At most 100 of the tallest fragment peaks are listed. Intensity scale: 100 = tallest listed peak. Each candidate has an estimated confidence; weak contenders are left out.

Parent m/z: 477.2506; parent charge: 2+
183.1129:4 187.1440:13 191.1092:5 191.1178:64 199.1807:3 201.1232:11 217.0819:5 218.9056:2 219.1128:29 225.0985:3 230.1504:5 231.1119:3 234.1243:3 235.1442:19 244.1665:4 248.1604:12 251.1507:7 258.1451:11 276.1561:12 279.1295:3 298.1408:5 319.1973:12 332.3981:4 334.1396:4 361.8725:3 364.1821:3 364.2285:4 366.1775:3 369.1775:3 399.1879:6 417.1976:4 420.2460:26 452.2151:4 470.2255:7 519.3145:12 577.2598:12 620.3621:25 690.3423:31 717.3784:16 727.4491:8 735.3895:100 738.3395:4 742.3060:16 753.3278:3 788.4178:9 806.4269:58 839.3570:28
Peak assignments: y7 (735.3895); a2 (191.1178); y8 (806.4269); b2 (219.1128); y4 (420.2460); y6 (620.3621); y7-H2O (717.3784); y5 (519.3145); y2 (248.1604); y3 (319.1973); internal-TV (201.1232); y8-H2O (788.4178); internal-DT (217.0819); y2-H2O (230.1504); b3 (334.1396); internal-TV-H2O (183.1129); internal-DTVT (417.1976)
Ranked matches: {"FADTVTATK": 0.99}
Mods: none; Molecular formula: C42H68N10O15; Calculated mass: 952.4866 Da; Bonds covered: 7 of 8; Species: Saccharomyces cerevisiae; Observed mass: 952.487 Da; Residues the ladder does not order: T8-K9

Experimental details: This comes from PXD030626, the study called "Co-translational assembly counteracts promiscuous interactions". The sample was prepared from Saccharomyces cerevisiae. The sample: material: affinity pull-down eluate. Digestion: trypsin. Mass spectrometer used: Orbitrap Fusion Lumos. Note that fragments of known charge are reported as if singly charged.